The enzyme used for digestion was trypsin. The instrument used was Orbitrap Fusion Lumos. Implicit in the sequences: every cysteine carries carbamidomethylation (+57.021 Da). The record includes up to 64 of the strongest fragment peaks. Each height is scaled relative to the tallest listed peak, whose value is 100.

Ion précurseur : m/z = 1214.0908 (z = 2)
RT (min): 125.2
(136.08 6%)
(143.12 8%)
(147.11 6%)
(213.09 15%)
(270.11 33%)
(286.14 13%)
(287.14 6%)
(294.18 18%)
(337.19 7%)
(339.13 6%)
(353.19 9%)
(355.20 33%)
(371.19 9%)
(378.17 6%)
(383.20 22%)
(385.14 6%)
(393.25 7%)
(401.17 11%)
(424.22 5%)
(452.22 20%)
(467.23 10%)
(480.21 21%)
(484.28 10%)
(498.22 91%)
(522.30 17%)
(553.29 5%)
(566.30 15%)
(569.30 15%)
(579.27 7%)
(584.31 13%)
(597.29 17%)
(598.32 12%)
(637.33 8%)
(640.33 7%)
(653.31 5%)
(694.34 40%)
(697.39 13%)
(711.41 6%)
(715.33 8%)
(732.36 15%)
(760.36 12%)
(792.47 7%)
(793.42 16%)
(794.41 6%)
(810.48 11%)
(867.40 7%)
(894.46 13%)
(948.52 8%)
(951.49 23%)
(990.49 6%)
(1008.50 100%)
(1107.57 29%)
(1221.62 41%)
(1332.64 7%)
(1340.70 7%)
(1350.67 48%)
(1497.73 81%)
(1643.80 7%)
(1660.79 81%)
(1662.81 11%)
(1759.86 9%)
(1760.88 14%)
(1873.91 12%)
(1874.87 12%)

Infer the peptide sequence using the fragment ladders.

The 2+ precursor at m/z 1214.0908 corresponds to a neutral mass of 2426.167 Da.

With water plus a proton (19.018) as the starting point, the y ladder from the C-terminus reads:
y1 147.11: +128.09 = K
y2 294.18: +147.07 = F
y3 393.25: +99.07 = V
y4 522.30: +129.05 = E
y5 637.33: +115.03 = D
y6 694.34: +57.01 = G
y7 793.42: +99.08 = V
y8 894.46: +101.04 = T
y9 951.49: +57.03 = G
y10 1008.50: +57.01 = G
y11 1107.57: +99.07 = V
y12 1221.62: +114.05 = N
y13 1350.67: +129.05 = E
y14 1497.73: +147.06 = F
y15 1660.79: +163.06 = Y
y16 1759.86: +99.07 = V
y17 1874.87: +115.01 = D
Gap from the last y ion to MH+: 552.30 = an unresolved gap

b series, N-terminal residue first, counted from a proton (1.007):
b 383.20: +382.19 = an unresolved gap
b 553.29: +170.09 = a gap (could be A + V, or G + L/I, in either order)

Result: [gap 382.19][gap 170.09]DVYFENVGGTVGDEVFK, incomplete where a mass is shown.

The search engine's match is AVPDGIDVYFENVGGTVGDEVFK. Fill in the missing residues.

382.19: AVPD, 382.185 by calculation
170.09: GI, 170.106 by calculation
Total: 2426.164 Da calculated, 2426.167 Da from the precursor.

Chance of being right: 99%
Peaks accounted for:
147.11,y1
294.18,y2
393.25,y3
522.30,y4
637.33,y5
694.34,y6
793.42,y7
894.46,y8
951.49,y9
1008.50,y10
1107.57,y11
1221.62,y12
1350.67,y13
1497.73,y14
1660.79,y15
1759.86,y16
1874.87,y17
383.20,b4
553.29,b6
990.49,y10-18
1332.64,y13-18
143.12,a2
355.20,a4
213.09,internal PD
270.11,internal PDG
286.14,internal DGI
378.17,internal DVY
401.17,internal DGID
498.22,internal PDGID
597.29,internal PDGIDV
136.08,imm(Y)